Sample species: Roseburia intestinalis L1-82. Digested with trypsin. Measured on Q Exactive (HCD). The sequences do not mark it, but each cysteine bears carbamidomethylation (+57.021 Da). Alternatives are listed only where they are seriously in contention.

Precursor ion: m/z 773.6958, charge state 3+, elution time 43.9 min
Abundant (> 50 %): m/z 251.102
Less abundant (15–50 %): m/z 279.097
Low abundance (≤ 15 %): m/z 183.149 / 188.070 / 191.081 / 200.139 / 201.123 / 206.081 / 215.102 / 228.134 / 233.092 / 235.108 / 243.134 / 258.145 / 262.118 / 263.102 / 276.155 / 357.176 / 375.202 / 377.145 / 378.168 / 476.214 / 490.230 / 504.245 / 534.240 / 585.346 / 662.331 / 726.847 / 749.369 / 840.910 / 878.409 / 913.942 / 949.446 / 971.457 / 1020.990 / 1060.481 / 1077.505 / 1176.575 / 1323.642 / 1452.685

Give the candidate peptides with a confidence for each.
1) DYVDFNIEFVQAESKEEEK (confidence 0.99)

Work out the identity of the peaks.
y(2) (276.155) | y(4) (534.240) | y(5) (662.331) | y(6) (749.369) | y(7) (878.409) | y(8) (949.446) | y(9) (1077.505) | y(10) (1176.575) | y(11) (1323.642) | y(12) (1452.685) | y(12)^2+ (726.847) | y(15)^2+ (913.942) | y(16)^2+ (971.457) | y(17)^2+ (1020.990) | b(2) (279.097) | b(3) (378.168) | y(2)-H2O (258.145) | y(9)-NH3 (1060.481) | a(2) (251.102) | int NI-CO (200.139) | int VD (215.102) | int NI (228.134) | int DF-CO (235.108) | int IE (243.134) | int FN (262.118) | int DF (263.102) | int NIE (357.176) | int FNI (375.202) | int DFN (377.145) | int VDFN (476.214) | int DFNI (490.230) | int FNIE (504.245)